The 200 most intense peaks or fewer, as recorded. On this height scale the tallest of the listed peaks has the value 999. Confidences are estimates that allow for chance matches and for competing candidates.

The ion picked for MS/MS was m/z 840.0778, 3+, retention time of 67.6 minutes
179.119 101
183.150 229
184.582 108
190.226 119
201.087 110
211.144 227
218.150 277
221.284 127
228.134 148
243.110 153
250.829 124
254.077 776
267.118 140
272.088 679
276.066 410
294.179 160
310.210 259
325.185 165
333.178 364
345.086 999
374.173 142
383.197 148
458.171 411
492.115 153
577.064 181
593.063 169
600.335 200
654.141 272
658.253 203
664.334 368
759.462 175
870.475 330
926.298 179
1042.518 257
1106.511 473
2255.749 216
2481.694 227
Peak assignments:
218.150  y2+
276.066  b2+
310.210  int. PLV
325.185  int. INP
333.178  y3+
345.086  b3-H2O+
458.171  b4-H2O+
600.335  y6-CH4SO+
658.253  b6-H2O+
664.334  y6+
870.475  y9-CH4SO+
1042.518  y11-CH4SO+
1106.511  y11+
Match: DC[+57.0215]SIAEINPLVVTGDGNVM[+15.9949]ALDAK, probability 0.60
Observed mass: 2517.212 Da

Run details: Conditions of this sample: organism: Bacillus sp. The digesting enzyme was trypsin.